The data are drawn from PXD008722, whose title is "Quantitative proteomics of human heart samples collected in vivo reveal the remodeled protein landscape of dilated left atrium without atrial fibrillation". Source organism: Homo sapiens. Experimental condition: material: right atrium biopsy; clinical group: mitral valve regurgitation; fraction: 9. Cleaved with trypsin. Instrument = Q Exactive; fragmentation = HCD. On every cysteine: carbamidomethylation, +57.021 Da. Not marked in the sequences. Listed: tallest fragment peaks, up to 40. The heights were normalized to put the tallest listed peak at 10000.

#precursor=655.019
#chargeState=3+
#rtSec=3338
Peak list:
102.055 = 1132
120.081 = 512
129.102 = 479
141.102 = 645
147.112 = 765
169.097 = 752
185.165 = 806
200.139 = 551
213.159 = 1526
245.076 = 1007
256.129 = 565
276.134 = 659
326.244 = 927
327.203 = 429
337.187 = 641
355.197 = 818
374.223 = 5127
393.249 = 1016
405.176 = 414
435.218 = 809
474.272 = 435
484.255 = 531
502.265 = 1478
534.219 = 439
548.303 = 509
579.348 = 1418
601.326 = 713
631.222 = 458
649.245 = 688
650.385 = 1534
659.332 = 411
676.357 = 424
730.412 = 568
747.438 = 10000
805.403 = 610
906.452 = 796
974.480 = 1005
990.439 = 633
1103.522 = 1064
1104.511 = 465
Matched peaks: [(147.112, "y1 +K"), (393.249, "y3 +FV"), (579.348, "y5 +SV"), (650.385, "y6 +A"), (747.438, "y7 +P"), (374.223, "y7^2"), (213.159, "b2 +VL"), (326.244, "b3 +I"), (730.412, "b6 +FQE"), (974.480, "b8 +EN[+0.9840]"), (1103.522, "b9 +E"), (129.102, "y1-18"), (185.165, "a2"), (141.102, "int. PA-28"), (169.097, "int. PA"), (245.076, "int. EN[+0.9840]"), (256.129, "int. PAS"), (276.134, "int. FQ"), (355.197, "int. PASV"), (405.176, "int. FQE"), (502.265, "int. PASVF"), (534.219, "int. FQEE"), (102.055, "immonium E"), (120.081, "immonium F")]
Candidate peptides:
#1 VLIFQEEN[+0.9840]EIPASVFVK (80%)
#2 VLIFQ[+0.9840]EENEIPASVFVK (15%)
The doubt is over which residue is modified.
Source protein: Caveolae-associated protein 2 (CAVIN2, O95810)
Protein positions: 157-173
Organism: Homo sapiens